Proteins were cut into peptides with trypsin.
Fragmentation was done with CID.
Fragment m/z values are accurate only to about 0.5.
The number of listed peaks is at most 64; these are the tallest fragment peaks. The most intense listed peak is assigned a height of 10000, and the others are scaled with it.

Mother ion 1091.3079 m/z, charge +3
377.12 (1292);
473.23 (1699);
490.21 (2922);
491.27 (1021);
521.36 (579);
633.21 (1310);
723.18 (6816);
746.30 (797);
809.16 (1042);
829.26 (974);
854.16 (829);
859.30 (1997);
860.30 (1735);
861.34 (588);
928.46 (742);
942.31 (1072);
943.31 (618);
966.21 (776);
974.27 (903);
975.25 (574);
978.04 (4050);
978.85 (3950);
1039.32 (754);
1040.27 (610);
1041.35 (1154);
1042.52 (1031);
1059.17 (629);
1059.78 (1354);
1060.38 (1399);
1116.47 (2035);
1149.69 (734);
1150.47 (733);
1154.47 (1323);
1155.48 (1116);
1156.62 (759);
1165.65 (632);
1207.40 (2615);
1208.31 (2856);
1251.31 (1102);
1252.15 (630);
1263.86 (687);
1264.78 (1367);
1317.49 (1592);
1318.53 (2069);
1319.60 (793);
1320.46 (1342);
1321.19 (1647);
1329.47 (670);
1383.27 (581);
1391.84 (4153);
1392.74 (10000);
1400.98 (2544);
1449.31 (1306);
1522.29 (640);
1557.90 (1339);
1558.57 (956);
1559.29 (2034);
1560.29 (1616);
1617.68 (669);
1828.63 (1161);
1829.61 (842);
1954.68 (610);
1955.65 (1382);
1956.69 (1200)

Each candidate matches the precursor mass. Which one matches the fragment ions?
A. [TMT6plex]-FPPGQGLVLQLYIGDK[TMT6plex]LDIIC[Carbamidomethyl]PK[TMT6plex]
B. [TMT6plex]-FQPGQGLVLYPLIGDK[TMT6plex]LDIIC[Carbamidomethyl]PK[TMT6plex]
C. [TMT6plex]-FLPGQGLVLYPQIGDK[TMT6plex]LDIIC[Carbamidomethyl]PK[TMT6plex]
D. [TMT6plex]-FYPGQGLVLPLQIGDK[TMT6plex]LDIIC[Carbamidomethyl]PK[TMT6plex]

Best fit: C
Matched ions (b and y): 14 for A, 14 for B, 26 for C and 15 for D.

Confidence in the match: almost certain, 99%
Peak annotations: {"b1+": 377.12, "y2+": 473.23, "b2+": 490.21, "b2+ M+1": 491.27, "b8++": 521.36, "y3+": 633.21, "y8++": 723.18, "y4+": 746.30, "y10++ or y17-H2O+++": 809.16, "b6+": 829.26, "y5+": 859.30, "b7+": 942.31, "b7+ M+1": 943.31, "y6+": 974.27, "y6+ M+1": 975.25, "y13++": 978.04, "b8+": 1041.35, "y14++": 1059.78, "y15++": 1116.47, "b17++": 1149.69, "b9+": 1154.47, "b9+ M+1": 1155.48, "y16++": 1165.65, "b18++": 1207.40, "b19++": 1263.86, "b10+": 1317.49, "b20++": 1320.46, "y21++": 1391.84, "b22++": 1449.31}